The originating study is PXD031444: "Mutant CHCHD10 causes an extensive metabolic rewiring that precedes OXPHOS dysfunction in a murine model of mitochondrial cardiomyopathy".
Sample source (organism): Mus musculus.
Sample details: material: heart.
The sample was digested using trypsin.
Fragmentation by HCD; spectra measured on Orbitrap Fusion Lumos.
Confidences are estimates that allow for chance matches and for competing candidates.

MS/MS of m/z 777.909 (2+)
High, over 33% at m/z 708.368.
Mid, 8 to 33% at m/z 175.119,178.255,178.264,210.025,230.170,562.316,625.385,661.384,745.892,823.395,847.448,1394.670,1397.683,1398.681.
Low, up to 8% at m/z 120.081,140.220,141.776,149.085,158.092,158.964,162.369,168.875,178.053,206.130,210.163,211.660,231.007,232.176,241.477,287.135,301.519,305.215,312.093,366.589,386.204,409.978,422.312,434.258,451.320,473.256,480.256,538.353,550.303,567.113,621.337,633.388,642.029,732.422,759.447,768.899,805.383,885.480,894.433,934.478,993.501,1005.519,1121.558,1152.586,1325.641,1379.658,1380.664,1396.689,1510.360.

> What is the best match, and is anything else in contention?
{"[TMTpro]-EQVAN[Deamidated]SAFVER": "very strong, 99%"}

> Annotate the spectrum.
175.12 y1; 550.30 y4; 621.34 y5; 708.37 y6; 823.40 y7; 894.43 y8; 993.50 y9; 1121.56 y10; 434.26 b1; 562.32 b2; 661.38 b3; 732.42 b4; 847.45 b5; 934.48 b6; 1005.52 b7; 1152.59 b8; 158.09 y1-NH3; 287.14 y2-NH3; 386.20 y3-NH3; 805.38 y7-H2O; 633.39 a3; 768.90 p-H2O++; 120.08 imm F; 305.22 cleaved tag

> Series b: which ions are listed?
b1, b2, b3, b4, b5, b6, b7 and b8.